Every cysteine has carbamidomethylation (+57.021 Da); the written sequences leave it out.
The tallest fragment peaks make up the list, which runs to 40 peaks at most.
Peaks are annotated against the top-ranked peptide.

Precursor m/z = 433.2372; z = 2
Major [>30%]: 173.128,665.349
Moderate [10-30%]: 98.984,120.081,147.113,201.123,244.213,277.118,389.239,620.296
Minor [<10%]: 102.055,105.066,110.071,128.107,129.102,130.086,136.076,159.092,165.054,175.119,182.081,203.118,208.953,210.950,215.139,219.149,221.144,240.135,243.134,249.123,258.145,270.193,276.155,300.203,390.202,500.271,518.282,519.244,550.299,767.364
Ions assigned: 147.11 y1 +K, 276.16 y2 +E, 389.24 y3 +L, 518.28 y4 +E, 665.35 y5 +F, 201.12 b2 +SI, 129.10 y1-H2O, 130.09 y1-NH3, 258.15 y2-H2O, 500.27 y4-H2O, 173.13 a2, 215.14 internal EL-CO, 243.13 internal EL, 249.12 internal FE-CO, 277.12 internal FE, 390.20 internal IFE, 519.24 internal FELE, 102.06 imm E, 120.08 imm F
Best hit: SIFELEK - 98%
Molecular formula: C40H64N8O13
Calculated monoisotopic mass: 864.4593 Da
Mass error: +0.6 ppm

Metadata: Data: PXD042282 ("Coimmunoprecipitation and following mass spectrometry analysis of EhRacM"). The sample is from Entamoeba histolytica HM-1:IMSS. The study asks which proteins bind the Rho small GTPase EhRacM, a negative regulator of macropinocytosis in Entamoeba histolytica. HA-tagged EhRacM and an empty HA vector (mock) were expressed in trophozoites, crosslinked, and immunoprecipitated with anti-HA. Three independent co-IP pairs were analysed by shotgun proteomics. Sample conditions: strain: HM-1:IMSS; material: trophozoites; genotype: empty vector (pEhEx-HA mock); treatment: DSP crosslinking; medium: BIS medium; extract: anti-HA co-immunoprecipitation eluate. The digest was prepared with trypsin. Mass spectrometer used: Orbitrap Fusion Lumos.